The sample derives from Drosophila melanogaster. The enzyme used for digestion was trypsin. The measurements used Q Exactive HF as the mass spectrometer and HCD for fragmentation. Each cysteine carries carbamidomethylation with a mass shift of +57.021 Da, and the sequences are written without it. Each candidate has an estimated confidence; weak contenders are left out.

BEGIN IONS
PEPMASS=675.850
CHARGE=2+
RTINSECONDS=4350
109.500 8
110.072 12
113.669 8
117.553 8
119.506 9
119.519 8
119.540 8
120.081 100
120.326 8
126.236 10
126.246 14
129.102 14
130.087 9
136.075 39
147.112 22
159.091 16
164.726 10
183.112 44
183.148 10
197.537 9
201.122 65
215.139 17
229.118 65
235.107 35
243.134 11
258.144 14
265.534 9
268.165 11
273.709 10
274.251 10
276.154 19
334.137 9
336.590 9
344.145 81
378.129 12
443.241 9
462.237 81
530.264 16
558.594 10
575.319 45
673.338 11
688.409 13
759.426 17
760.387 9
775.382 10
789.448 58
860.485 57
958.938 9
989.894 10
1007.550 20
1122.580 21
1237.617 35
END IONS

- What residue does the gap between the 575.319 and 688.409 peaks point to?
  A gap of 113.090 fits leucine or isoleucine (L/I), residue mass 113.084.

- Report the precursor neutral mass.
  Neutral mass: 1349.685 Da; formula: (m/z − 1.00728) × 2.

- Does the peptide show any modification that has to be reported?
  Nope.

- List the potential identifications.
  LDDFATLLWEK, confident, 99%

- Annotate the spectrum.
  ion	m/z
Imm-F	120.081
y1-H2O	129.102
y1-NH3	130.087
y1	147.112
Imm-W	159.091
a2	201.122
int TL	215.139
b2	229.118
y2-H2O	258.144
y2	276.154
int DFA	334.137
b3	344.145
int DDF	378.129
y3	462.237
y4	575.319
y5	688.409
y6	789.448
y7	860.485
y8	1007.550
y9	1122.580
y10	1237.617